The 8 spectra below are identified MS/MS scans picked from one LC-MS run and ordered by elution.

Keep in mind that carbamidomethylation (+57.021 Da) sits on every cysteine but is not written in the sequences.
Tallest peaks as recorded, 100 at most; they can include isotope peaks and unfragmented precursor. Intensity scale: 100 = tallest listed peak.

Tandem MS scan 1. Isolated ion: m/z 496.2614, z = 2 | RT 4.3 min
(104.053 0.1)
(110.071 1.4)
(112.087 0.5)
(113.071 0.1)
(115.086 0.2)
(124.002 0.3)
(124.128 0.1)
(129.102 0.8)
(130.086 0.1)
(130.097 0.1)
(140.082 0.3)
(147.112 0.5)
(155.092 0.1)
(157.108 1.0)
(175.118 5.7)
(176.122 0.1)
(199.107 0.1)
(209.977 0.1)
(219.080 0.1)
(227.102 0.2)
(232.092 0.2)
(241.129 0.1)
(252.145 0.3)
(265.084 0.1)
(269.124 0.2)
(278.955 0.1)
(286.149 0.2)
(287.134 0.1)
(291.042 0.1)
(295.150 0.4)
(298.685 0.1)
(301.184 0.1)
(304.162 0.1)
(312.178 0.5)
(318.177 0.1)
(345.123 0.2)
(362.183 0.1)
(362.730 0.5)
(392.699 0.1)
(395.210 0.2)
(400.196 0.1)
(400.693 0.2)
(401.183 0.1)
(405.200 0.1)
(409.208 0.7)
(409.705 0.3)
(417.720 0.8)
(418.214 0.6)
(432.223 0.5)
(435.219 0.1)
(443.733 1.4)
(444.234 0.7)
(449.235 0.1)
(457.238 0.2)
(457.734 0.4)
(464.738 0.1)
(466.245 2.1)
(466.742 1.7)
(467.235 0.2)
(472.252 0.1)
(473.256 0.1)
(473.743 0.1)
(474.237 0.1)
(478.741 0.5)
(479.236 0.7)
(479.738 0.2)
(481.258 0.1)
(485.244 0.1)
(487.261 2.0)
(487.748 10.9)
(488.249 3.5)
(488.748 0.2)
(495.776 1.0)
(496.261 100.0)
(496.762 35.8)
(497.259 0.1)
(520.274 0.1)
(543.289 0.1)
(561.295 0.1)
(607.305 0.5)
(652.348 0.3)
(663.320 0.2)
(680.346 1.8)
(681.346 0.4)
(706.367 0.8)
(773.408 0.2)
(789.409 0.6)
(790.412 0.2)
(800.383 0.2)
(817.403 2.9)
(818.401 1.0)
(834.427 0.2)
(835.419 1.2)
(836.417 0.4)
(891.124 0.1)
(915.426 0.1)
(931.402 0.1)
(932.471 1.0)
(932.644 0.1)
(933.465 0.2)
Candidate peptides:
#1 REVSAHHR (confidence 0.99)
Chemical formula: C40H66N18O12; Calculated mass: 990.5108 Da; Observed mass: 990.508 Da
Ions assigned: 110.071 imm H, 112.087 imm R-NH3, 157.108 y1-H2O+, 175.118 y1+, 176.122 y1+ M+1, 269.124 b2-NH3+, 286.149 b2+, 295.150 y2-NH3+, 312.178 y2+, 400.196 b7-H2O++, 400.693 b7-NH3++, 409.208 b7++, 409.705 b7++ M+1, 418.214 y7++, 449.235 y3+, 472.252 b4+, 487.261 p-H2O++, 487.748 p-NH3++, 488.249 p-NH3++ M+1, 488.748 p-NH3++ M+2, 496.261 p++, 496.762 p++ M+1, 520.274 y4+, 543.289 b5+, 607.305 y5+, 652.348 a6+, 663.320 b6-NH3+, 680.346 b6+, 681.346 b6+ M+1, 706.367 y6+, 789.409 a7+, 790.412 a7+ M+1, 800.383 b7-NH3+, 817.403 b7+, 818.401 b7+ M+1, 835.419 y7+, 836.417 y7+ M+1

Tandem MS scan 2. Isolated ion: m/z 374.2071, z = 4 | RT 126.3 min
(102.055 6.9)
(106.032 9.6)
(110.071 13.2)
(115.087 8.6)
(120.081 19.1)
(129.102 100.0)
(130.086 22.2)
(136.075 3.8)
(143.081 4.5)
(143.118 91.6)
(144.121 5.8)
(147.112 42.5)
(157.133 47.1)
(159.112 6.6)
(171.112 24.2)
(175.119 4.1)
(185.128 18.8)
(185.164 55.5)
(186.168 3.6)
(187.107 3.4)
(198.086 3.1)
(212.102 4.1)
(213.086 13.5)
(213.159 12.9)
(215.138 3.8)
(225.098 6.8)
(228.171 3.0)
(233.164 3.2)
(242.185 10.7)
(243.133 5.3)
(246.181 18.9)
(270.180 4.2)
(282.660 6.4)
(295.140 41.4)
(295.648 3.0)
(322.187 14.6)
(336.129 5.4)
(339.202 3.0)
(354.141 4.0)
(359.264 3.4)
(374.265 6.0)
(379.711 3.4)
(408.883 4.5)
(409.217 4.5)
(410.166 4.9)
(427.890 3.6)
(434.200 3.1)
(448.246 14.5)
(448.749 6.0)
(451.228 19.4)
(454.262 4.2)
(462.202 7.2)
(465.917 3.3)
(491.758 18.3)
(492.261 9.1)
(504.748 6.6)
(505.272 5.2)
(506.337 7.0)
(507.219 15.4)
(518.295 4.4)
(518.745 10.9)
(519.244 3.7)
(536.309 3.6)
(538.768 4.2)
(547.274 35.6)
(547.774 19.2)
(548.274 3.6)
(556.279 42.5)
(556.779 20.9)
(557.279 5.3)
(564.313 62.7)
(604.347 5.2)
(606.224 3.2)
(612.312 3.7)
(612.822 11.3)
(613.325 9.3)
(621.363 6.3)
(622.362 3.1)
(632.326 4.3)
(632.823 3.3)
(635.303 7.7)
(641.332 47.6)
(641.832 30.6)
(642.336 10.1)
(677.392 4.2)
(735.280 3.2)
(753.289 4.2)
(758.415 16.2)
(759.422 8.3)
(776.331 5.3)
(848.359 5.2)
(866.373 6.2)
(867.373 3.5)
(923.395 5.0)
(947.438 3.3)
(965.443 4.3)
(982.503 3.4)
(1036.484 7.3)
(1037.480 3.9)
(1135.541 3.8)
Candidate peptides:
#1 VLGIESHHDFLVK (confidence 0.99)
Chemical formula: C69H108N18O19; Calculated mass: 1492.8038 Da; Observed mass: 1492.799 Da
Ions assigned: 102.055 imm E, 110.071 imm H, 120.081 imm F, 129.102 y1-H2O+, 130.086 y1-NH3+, 147.112 y1+, 185.164 a2+, 186.168 a2+ M+1, 213.159 b2+, 228.171 y2-H2O+, 242.185 a3+, 246.181 y2+, 270.180 b3+, 336.129 internal ESH-H2O, 354.141 internal ESH, 359.264 y3+, 379.711 y6++, 408.883 y10+++, 409.217 y10+++ M+1, 427.890 y11+++, 448.246 y7++, 448.749 y7++ M+1, 491.758 y8++, 492.261 y8++ M+1, 506.337 y4+, 547.274 y9-H2O++, 547.774 y9-H2O++ M+1, 548.274 y9-H2O++ M+2, 556.279 y9++, 556.779 y9++ M+1, 557.279 y9++ M+2, 612.822 y10++, 613.325 y10++ M+1, 621.363 y5+, 622.362 y5+ M+1, 632.326 y11-H2O++, 632.823 y11-H2O++ M+1, 641.332 y11++, 641.832 y11++ M+1, 642.336 y11++ M+2, 758.415 y6+, 759.422 y6+ M+1, 982.503 y8+, 1135.541 b10+

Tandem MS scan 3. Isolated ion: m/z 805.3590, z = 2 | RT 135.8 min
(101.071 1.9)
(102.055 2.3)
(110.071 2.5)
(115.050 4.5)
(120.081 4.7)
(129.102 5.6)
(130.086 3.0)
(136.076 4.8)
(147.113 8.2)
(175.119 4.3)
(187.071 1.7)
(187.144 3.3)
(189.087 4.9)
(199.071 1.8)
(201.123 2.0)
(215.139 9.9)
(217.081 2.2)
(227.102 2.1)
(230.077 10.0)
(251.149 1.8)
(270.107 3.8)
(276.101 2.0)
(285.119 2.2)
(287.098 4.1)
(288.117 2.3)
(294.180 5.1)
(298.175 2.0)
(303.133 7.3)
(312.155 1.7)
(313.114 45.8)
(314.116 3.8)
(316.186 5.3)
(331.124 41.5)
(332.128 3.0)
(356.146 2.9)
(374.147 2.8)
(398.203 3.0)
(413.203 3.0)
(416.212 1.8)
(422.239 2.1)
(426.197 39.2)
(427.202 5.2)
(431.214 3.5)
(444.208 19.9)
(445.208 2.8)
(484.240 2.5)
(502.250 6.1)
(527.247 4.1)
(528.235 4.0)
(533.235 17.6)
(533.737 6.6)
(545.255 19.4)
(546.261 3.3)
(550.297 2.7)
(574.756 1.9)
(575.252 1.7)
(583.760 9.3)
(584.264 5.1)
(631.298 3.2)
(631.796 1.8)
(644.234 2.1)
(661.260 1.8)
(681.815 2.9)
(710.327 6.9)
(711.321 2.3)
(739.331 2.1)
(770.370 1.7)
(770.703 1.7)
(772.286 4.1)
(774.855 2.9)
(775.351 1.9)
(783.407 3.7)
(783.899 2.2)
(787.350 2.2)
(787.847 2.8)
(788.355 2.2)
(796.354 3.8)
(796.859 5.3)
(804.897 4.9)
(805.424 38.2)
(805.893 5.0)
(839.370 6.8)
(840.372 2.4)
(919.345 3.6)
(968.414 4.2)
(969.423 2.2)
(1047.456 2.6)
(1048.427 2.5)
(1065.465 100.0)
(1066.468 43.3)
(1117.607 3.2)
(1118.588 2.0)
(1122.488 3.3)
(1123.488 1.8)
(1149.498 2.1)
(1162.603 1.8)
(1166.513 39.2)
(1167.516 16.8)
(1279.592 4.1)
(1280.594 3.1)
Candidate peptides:
#1 [Carbamyl]-ADTLTPEECQQFK (confidence 0.99)
Chemical formula: C67H104N18O26S; Calculated mass: 1608.7090 Da; Observed mass: 1608.703 Da
Ions assigned: 101.071 imm Q, 102.055 imm E, 115.050 b1+, 120.081 imm F, 129.102 y1-H2O+, 130.086 y1-NH3+, 147.113 y1+, 187.144 internal TL-CO, 189.087 internal DT-CO, 199.071 internal DT-H2O, 215.139 internal TL, 217.081 internal DT, 227.102 internal PE, 230.077 b2+, 294.180 y2+, 298.175 internal TLT-H2O, 303.133 a3+, 313.114 b3-H2O+, 314.116 b3-H2O+ M+1, 316.186 internal TLT, 331.124 b3+, 332.128 b3+ M+1, 356.146 internal PEE, 416.212 a4+, 422.239 y3+, 426.197 b4-H2O+, 427.202 b4-H2O+ M+1, 431.214 internal DTLT, 444.208 b4+, 445.208 b4+ M+1, 527.247 b5-H2O+, 533.235 y8++, 533.737 y8++ M+1, 545.255 b5+, 546.261 b5+ M+1, 550.297 y4+, 574.756 y9-H2O++, 575.252 y9-H2O++ M+1, 583.760 y9++, 584.264 y9++ M+1, 631.298 y10-H2O++, 631.796 y10-H2O++ M+1, 644.234 internal PEECQ, 681.815 y11-H2O++, 710.327 y5+, 739.331 y12-H2O++, 772.286 internal PEECQQ, 796.354 p-H2O++, 796.859 p-H2O++ M+1, 839.370 y6+, 840.372 y6+ M+1, 968.414 y7+, 969.423 y7+ M+1, 1047.456 y8-H2O+, 1065.465 y8+, 1066.468 y8+ M+1, 1166.513 y9+, 1167.516 y9+ M+1, 1279.592 y10+, 1280.594 y10+ M+1

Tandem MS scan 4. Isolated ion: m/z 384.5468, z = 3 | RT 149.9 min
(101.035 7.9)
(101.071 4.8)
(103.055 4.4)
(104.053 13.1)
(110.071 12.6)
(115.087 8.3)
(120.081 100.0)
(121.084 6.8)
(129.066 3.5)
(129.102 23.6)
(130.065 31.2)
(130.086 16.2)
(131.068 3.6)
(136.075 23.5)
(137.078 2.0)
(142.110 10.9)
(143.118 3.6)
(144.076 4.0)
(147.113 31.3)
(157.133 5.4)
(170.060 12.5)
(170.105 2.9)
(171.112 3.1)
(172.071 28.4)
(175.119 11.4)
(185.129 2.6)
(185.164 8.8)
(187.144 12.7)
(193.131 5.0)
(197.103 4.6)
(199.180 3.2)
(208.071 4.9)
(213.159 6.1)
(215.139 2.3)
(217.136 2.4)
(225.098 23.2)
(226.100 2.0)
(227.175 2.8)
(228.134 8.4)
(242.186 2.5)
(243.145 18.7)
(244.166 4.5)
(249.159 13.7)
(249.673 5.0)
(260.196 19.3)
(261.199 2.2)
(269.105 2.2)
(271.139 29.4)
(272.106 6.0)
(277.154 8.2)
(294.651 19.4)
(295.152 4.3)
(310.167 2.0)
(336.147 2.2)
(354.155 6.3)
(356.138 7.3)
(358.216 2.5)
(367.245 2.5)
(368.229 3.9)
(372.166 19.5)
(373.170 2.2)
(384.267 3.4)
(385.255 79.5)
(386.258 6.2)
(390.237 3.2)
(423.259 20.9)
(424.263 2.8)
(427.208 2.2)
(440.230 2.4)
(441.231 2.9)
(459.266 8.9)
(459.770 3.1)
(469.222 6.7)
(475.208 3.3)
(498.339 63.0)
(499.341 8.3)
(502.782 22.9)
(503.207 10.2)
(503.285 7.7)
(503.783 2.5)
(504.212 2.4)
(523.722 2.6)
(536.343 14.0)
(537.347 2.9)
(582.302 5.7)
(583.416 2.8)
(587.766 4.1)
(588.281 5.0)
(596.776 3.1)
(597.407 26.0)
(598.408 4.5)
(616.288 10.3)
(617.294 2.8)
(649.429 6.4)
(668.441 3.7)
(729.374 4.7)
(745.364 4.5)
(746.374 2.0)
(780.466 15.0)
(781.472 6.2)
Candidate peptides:
#1 FSHMLLYLK (confidence 0.99)
Chemical formula: C56H86N12O12S; Calculated mass: 1150.6209 Da; Observed mass: 1150.619 Da
Ions assigned: 104.053 imm M, 110.071 imm H, 120.081 imm F, 121.084 imm F M+1, 129.102 y1-H2O+, 130.086 y1-NH3+, 136.075 imm Y, 137.078 imm Y M+1, 147.113 y1+, 242.186 y2-H2O+, 260.196 y2+, 261.199 y2+ M+1, 354.155 b3-H2O+, 356.138 internal SHM, 358.216 internal MLL, 372.166 b3+, 373.170 b3+ M+1, 390.237 internal LLY, 423.259 y3+, 424.263 y3+ M+1, 459.266 y7++, 459.770 y7++ M+1, 469.222 internal SHML, 475.208 a4+, 502.782 y8++, 503.207 b4+, 503.285 y8++ M+1, 503.783 y8++ M+2, 504.212 b4+ M+1, 536.343 y4+, 537.347 y4+ M+1, 616.288 b5+, 617.294 b5+ M+1, 649.429 y5+, 729.374 b6+, 780.466 y6+, 781.472 y6+ M+1

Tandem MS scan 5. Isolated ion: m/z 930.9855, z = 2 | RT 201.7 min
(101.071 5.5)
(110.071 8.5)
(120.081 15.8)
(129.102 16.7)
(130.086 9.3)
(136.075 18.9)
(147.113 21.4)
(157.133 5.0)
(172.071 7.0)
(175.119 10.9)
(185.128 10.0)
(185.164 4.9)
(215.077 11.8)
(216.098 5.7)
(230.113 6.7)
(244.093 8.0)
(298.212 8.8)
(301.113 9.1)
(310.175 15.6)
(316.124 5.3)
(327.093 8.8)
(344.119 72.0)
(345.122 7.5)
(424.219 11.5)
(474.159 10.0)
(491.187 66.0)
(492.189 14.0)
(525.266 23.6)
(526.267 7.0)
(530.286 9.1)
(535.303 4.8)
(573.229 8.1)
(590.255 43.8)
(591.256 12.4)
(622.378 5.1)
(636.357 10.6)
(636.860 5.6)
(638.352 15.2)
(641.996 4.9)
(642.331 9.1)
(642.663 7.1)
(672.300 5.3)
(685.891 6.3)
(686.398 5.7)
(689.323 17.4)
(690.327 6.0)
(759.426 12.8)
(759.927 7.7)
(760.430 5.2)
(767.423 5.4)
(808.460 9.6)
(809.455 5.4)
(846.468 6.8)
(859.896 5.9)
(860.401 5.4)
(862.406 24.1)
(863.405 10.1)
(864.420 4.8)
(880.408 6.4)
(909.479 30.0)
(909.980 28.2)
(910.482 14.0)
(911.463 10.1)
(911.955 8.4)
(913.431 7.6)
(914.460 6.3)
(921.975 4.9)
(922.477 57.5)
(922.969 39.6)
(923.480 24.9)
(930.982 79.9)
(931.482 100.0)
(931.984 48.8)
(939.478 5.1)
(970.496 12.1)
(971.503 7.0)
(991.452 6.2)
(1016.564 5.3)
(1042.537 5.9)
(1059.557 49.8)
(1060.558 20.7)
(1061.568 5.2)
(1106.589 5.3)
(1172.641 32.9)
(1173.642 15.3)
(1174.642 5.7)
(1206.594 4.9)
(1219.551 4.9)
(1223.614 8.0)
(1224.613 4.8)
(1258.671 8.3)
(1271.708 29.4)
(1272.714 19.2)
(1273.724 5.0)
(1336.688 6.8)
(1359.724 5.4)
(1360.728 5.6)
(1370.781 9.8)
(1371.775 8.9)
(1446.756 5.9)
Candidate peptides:
#1 [Carbamyl]-GNEFVVIHNGIITNYK (confidence 0.99)
Chemical formula: C84H129N23O25; Calculated mass: 1859.9530 Da; Observed mass: 1859.956 Da
Ions assigned: 110.071 imm H, 120.081 imm F, 129.102 y1-H2O+, 130.086 y1-NH3+, 136.075 imm Y, 147.113 y1+, 172.071 internal NG, 215.077 b2+, 216.098 internal TN, 244.093 internal NE, 310.175 y2+, 316.124 a3+, 327.093 b3-NH3+, 344.119 b3+, 345.122 b3+ M+1, 424.219 y3+, 474.159 b4-NH3+, 491.187 b4+, 492.189 b4+ M+1, 525.266 y4+, 526.267 y4+ M+1, 530.286 y9++, 573.229 b5-NH3+, 590.255 b5+, 591.256 b5+ M+1, 636.357 y11++, 636.860 y11++ M+1, 638.352 y5+, 672.300 b6-NH3+, 685.891 y12++, 686.398 y12++ M+1, 689.323 b6+, 690.327 b6+ M+1, 759.426 y13++, 759.927 y13++ M+1, 760.430 y13++ M+2, 808.460 y7+, 921.975 p-H2O++, 930.982 p++, 931.482 p++ M+1, 931.984 p++ M+2, 1042.537 y9-NH3+, 1059.557 y9+, 1060.558 y9+ M+1, 1061.568 y9+ M+2, 1172.641 y10+, 1173.642 y10+ M+1, 1174.642 y10+ M+2, 1206.594 b11-NH3+, 1223.614 b11+, 1224.613 b11+ M+1, 1271.708 y11+, 1272.714 y11+ M+1, 1273.724 y11+ M+2, 1336.688 b12+, 1370.781 y12+, 1371.775 y12+ M+1

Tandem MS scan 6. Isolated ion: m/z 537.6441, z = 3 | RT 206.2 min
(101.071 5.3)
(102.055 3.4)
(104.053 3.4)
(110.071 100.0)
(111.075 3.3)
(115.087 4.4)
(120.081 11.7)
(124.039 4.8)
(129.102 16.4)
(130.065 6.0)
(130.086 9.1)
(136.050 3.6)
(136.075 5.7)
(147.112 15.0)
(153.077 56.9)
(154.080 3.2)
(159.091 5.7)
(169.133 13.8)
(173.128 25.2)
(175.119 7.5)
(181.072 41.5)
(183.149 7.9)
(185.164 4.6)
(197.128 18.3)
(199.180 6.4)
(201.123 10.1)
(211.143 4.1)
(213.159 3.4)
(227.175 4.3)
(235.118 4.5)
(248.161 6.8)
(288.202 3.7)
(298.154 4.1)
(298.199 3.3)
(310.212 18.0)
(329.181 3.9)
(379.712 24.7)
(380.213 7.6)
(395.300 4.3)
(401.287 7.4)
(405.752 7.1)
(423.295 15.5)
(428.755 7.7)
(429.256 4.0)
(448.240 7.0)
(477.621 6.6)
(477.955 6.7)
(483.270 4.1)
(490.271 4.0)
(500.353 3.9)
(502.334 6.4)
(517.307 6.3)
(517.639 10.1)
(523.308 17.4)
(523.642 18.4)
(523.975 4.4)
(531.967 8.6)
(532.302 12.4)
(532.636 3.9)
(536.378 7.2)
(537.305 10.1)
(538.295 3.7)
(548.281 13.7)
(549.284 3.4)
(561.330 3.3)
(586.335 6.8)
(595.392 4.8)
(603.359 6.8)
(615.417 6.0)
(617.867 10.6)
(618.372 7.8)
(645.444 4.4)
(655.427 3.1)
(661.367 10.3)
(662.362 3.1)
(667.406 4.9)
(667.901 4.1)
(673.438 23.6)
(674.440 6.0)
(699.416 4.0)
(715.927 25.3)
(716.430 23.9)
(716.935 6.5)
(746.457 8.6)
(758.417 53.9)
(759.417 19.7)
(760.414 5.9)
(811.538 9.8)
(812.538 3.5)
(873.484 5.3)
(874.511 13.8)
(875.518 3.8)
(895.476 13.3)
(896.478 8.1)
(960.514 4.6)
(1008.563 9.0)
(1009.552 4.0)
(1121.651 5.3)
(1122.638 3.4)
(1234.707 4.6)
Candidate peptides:
#1 [Carbamyl]-HPVLLLHPLGGWTK (confidence 0.99)
Chemical formula: C77H119N21O17; Calculated mass: 1609.9093 Da; Observed mass: 1609.910 Da
Ions assigned: 110.071 imm H, 111.075 imm H M+1, 129.102 y1-H2O+, 130.086 y1-NH3+, 147.112 y1+, 153.077 a1+, 154.080 a1+ M+1, 159.091 imm W, 169.133 internal PV-CO, 181.072 b1+, 183.149 internal PL-CO, 185.164 internal VL-CO, 197.128 internal PV, 199.180 internal LL-CO, 211.143 internal PL, 213.159 internal VL, 227.175 internal LL, 235.118 internal HP, 248.161 y2+, 310.212 internal PVL, 379.712 y7++, 380.213 y7++ M+1, 423.295 internal PVLL, 448.240 y8++, 477.621 y13+++, 477.955 y13+++ M+1, 490.271 b4+, 531.967 p-NH3+++, 532.302 p-NH3+++ M+1, 532.636 p-NH3+++ M+2, 536.378 internal PVLLL, 548.281 y5+, 549.284 y5+ M+1, 561.330 y10++, 603.359 b5+, 617.867 y11++, 618.372 y11++ M+1, 661.367 y6+, 667.406 y12++, 667.901 y12++ M+1, 673.438 internal PVLLLH, 674.440 internal PVLLLH M+1, 715.927 y13++, 716.430 y13++ M+1, 716.935 y13++ M+2, 758.417 y7+, 759.417 y7+ M+1, 760.414 y7+ M+2, 895.476 y8+, 896.478 y8+ M+1, 1008.563 y9+, 1121.651 y10+

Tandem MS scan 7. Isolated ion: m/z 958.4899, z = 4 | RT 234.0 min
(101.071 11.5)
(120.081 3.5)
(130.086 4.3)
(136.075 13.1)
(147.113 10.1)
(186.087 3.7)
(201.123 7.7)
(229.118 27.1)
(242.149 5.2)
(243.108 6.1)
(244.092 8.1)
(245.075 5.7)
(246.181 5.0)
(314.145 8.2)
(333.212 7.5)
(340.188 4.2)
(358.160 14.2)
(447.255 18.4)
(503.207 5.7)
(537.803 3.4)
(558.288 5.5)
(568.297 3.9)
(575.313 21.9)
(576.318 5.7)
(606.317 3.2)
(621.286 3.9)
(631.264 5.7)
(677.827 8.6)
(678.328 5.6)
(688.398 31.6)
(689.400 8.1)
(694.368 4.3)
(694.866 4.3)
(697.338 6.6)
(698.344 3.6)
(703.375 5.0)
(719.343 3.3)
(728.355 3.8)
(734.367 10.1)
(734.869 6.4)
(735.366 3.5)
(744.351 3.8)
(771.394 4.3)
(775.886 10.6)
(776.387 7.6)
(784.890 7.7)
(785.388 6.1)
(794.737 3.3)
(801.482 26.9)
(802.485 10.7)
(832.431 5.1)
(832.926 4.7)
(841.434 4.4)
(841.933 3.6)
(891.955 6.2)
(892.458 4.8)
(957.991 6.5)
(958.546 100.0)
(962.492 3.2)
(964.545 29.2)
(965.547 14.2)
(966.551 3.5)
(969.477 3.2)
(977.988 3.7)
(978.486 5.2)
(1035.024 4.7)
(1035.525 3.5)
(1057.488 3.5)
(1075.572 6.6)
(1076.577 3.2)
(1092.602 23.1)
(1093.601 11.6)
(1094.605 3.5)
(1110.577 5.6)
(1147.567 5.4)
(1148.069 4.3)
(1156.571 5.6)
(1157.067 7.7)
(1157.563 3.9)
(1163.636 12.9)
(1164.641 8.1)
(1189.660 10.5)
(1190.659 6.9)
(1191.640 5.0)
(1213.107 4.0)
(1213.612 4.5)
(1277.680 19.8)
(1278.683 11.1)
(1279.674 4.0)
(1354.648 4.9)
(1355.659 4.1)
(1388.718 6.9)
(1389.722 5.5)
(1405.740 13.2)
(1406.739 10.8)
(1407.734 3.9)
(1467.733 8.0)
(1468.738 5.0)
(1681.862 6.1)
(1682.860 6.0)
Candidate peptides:
#1 IDEPLEGSEDRIITITGTQDQIQNAQYLLQNSVK at M+1 (confidence 0.90)
Chemical formula: C164H269N45O60; Calculated mass: 3828.9381 Da; Observed mass: 3829.930 Da (M+1 peak)
Ions assigned: 101.071 imm Q, 130.086 y1-NH3+, 136.075 imm Y, 147.113 y1+, 186.087 internal NA, 201.123 a2+, 229.118 b2+, 242.149 internal QI, 243.108 internal QN, 244.092 internal QD, 245.075 internal DE, 246.181 y2+, 314.145 internal QNA, 333.212 y3+, 340.188 internal EPL, 358.160 b3+, 447.255 y4+, 537.803 y9-H2O++, 558.288 y5-NH3+, 568.297 b5+, 575.313 y5+, 576.318 y5+ M+1, 621.286 b11++, 677.827 b12++, 678.328 b12++ M+1, 688.398 y6+, 689.400 y6+ M+1, 694.368 y12-H2O++, 694.866 y12-H2O++ M+1, 697.338 b6+, 698.344 b6+ M+1, 703.375 y12++, 734.367 b13++, 734.869 b13++ M+1, 735.366 b13++ M+2, 775.886 b14-H2O++, 776.387 b14-H2O++ M+1, 784.890 b14++, 785.388 b14++ M+1, 801.482 y7+, 802.485 y7+ M+1, 832.431 b15-H2O++, 832.926 b15-H2O++ M+1, 841.434 b15++, 841.933 b15++ M+1, 891.955 b16++, 892.458 b16++ M+1, 964.545 y8+, 965.547 y8+ M+1, 966.551 y8+ M+2, 1035.024 b19++, 1035.525 b19++ M+1, 1075.572 y9-NH3+, 1076.577 y9-NH3+ M+1, 1092.602 y9+, 1093.601 y9+ M+1, 1094.605 y9+ M+2, 1147.567 b21-H2O++, 1148.069 b21-H2O++ M+1, 1156.571 b21++, 1157.067 b21++ M+1, 1157.563 b21++ M+2, 1163.636 y10+, 1164.641 y10+ M+1, 1213.107 b22++, 1213.612 b22++ M+1, 1277.680 y11+, 1278.683 y11+ M+1, 1354.648 b12+, 1355.659 b12+ M+1, 1388.718 y12-NH3+, 1389.722 y12-NH3+ M+1, 1405.740 y12+, 1406.739 y12+ M+1, 1407.734 y12+ M+2, 1467.733 b13+, 1468.738 b13+ M+1, 1681.862 b15+, 1682.860 b15+ M+1

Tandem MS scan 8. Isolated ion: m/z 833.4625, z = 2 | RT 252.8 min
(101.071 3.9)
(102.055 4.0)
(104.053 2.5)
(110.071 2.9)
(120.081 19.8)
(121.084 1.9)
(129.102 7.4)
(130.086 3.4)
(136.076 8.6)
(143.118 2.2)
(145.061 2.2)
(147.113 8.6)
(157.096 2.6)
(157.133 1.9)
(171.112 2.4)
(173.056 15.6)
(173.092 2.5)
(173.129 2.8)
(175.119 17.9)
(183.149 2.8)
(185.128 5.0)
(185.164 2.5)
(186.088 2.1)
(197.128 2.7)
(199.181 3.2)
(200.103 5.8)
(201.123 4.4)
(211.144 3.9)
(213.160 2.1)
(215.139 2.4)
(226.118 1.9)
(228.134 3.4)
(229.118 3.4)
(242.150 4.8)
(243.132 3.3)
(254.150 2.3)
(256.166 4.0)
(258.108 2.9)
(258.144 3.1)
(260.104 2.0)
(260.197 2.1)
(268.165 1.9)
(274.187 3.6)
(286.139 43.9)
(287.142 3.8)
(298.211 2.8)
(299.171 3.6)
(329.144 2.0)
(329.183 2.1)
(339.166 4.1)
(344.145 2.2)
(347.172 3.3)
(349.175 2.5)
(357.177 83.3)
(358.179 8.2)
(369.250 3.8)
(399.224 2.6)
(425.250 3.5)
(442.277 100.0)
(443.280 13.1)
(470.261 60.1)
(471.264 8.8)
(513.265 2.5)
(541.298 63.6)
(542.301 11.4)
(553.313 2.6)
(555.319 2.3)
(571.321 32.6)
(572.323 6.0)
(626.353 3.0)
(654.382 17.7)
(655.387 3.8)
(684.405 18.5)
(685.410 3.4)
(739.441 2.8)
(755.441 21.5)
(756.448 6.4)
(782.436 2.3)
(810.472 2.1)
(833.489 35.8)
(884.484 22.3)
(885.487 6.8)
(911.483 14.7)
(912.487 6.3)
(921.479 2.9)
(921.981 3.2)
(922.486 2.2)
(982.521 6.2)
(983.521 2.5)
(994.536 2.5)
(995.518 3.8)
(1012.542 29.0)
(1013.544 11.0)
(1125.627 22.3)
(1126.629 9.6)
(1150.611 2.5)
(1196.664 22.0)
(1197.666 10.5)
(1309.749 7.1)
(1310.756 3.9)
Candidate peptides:
#1 [Carbamyl]-ELALALQEALEPAVR (confidence 0.99)
Chemical formula: C73H124N20O24; Calculated mass: 1664.9097 Da; Observed mass: 1664.910 Da
Ions assigned: 101.071 imm Q, 102.055 imm E, 143.118 internal AV-CO, 145.061 a1+, 157.133 internal LA-CO, 171.112 internal AV, 173.056 b1+, 175.119 y1+, 185.128 internal LA, 215.139 internal LE-CO, 242.150 internal LQ, 243.132 internal LE, 256.166 internal ALA, 258.108 internal QE, 258.144 a2+, 268.165 internal PAV, 274.187 y2+, 286.139 b2+, 287.142 b2+ M+1, 298.211 internal LAL, 329.144 internal QEA, 329.183 a3+, 339.166 b3-H2O+, 357.177 b3+, 358.179 b3+ M+1, 369.250 internal LALA, 425.250 y4-NH3+, 442.277 y4+, 443.280 y4+ M+1, 470.261 b4+, 471.264 b4+ M+1, 541.298 b5+, 542.301 b5+ M+1, 553.313 y5-H2O+, 571.321 y5+, 572.323 y5+ M+1, 654.382 b6+, 655.387 b6+ M+1, 684.405 y6+, 685.410 y6+ M+1, 755.441 y7+, 756.448 y7+ M+1, 782.436 b7+, 884.484 y8+, 885.487 y8+ M+1, 911.483 b8+, 912.487 b8+ M+1, 982.521 b9+, 983.521 b9+ M+1, 994.536 y9-H2O+, 995.518 y9-NH3+, 1012.542 y9+, 1013.544 y9+ M+1, 1125.627 y10+, 1126.629 y10+ M+1, 1196.664 y11+, 1197.666 y11+ M+1, 1309.749 y12+, 1310.756 y12+ M+1

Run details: The sample under study is from Homo sapiens. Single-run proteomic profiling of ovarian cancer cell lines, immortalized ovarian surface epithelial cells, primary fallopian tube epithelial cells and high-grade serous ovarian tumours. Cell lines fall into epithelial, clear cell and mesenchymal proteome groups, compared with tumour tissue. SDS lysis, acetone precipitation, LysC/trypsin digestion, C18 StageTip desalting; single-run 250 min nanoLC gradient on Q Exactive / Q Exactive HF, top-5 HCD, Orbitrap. The sample: material: cell line; strain: 59M. Proteins were cut into peptides with trypsin. Fragmentation type: HCD.